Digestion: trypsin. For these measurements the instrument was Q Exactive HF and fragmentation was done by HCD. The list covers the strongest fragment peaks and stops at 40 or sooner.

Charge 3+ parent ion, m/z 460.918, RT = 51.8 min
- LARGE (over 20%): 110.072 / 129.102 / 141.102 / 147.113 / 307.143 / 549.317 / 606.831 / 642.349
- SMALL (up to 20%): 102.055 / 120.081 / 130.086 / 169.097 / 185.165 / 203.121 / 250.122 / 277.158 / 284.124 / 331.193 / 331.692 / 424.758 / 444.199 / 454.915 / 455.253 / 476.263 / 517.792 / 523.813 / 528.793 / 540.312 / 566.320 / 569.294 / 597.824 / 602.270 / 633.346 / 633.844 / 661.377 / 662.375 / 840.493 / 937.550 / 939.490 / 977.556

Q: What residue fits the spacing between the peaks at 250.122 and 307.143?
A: Measured gap 57.021 versus residue mass 57.021: a match to glycine (G).

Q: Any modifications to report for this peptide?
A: No reportable modification.

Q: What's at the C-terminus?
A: Lysine [K].

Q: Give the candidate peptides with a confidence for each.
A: PADLRIISAHGCK [99%]

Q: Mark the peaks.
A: [(147.113, "y1 +K"), (250.122, "y2 +C"), (307.143, "y3 +G"), (444.199, "y4 +H"), (602.270, "y6 +SA"), (549.317, "y10^2+"), (606.831, "y11^2+ +D"), (642.349, "y12^2+ +A"), (169.097, "b2 +PA"), (284.124, "b3 +D"), (277.158, "b5^2+ +LR"), (937.550, "b9"), (566.320, "b11^2+ +HG"), (129.102, "y1-H2O"), (130.086, "y1-NH3"), (540.312, "y10-H2O^2+"), (597.824, "y11-H2O^2+"), (633.346, "y12-H2O^2+"), (633.844, "y12-NH3^2+"), (424.758, "b8-H2O^2+"), (141.102, "a2"), (454.915, "p-H2O^3+"), (110.072, "imm H"), (455.253, "p-H2O^3+ iso1")]

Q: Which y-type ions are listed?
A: y1, y2, y3, y4, y6, y10, y11 and y12.